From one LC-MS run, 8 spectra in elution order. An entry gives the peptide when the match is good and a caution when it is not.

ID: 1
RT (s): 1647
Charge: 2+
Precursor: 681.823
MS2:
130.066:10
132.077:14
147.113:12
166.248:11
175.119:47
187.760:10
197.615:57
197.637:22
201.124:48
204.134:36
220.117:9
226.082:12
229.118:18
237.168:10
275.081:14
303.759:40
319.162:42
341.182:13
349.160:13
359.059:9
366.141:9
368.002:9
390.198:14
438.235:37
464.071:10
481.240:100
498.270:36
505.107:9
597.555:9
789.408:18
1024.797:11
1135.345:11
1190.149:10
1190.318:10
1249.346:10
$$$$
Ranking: none found

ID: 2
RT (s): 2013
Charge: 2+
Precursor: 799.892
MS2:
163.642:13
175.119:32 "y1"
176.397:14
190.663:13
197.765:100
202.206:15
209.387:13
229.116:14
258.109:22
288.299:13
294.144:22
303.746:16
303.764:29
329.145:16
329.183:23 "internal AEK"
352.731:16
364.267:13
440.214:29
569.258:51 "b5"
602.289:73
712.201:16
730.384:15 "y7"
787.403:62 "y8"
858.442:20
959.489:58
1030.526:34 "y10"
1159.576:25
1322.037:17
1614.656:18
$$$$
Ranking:
#1 (pyro)-QEAEKDKGEQGGALR [uncertain, 60%]

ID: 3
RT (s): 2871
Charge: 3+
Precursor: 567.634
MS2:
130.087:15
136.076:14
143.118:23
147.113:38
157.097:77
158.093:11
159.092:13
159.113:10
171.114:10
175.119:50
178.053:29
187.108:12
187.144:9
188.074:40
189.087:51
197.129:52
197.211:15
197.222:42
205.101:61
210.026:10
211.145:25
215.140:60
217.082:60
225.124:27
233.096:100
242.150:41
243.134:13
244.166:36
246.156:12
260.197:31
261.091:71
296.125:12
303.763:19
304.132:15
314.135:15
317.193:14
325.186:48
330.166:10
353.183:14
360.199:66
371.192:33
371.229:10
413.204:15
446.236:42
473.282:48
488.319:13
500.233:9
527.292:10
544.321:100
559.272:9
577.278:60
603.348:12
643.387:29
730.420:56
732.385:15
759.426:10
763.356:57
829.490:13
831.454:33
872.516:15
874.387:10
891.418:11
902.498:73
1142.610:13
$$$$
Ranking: no reliable match

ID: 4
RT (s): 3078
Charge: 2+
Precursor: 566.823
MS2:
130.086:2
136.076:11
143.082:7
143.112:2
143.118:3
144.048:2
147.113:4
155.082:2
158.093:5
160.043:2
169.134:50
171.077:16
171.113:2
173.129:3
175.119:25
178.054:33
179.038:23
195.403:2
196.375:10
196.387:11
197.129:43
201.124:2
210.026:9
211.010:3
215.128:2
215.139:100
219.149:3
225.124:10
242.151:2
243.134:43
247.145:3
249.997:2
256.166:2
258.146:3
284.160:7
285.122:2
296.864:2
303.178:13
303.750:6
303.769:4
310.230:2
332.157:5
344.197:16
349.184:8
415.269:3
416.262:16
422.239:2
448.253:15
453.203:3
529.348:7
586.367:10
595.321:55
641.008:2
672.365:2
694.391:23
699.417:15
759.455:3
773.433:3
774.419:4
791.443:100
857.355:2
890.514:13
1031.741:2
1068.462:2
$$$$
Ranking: no peptide assigned

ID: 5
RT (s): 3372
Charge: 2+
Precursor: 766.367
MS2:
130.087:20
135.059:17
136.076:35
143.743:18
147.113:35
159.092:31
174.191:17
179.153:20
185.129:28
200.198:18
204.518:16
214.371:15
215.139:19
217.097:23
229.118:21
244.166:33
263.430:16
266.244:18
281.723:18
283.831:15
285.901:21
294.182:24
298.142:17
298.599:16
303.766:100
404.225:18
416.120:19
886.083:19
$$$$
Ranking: unassigned

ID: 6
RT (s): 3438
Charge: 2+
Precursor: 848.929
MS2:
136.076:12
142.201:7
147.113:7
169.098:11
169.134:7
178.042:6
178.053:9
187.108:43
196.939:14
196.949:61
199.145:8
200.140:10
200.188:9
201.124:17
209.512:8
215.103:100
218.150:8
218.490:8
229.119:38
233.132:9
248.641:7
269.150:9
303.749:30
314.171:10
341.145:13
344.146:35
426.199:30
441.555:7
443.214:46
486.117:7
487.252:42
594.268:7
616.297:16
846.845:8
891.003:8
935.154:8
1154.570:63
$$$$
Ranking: no confident match

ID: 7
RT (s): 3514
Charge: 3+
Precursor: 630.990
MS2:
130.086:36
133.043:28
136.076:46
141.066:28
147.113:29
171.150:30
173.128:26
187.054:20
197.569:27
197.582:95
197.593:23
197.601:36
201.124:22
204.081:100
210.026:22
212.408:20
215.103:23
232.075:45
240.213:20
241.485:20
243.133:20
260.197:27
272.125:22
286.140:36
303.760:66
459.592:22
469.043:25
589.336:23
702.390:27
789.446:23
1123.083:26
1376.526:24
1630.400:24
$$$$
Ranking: not identified

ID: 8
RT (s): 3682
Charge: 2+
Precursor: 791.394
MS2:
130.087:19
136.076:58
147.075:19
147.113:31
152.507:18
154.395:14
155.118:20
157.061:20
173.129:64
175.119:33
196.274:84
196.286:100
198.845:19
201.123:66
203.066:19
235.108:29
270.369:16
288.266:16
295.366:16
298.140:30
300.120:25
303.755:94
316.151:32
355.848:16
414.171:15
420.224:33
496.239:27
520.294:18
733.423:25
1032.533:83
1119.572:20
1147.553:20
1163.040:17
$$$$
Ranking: none found

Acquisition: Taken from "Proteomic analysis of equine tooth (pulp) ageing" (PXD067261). The sample was obtained from Equus caballus. Label-free proteomics of horse cheek tooth dental pulp to characterise protein changes with ageing and dental disease. Teeth came from mature adult, old healthy and diseased (apical infection) horses, with old healthy teeth as age-matched controls for disease. Digestion enzyme: trypsin. Data were collected on Q Exactive HF.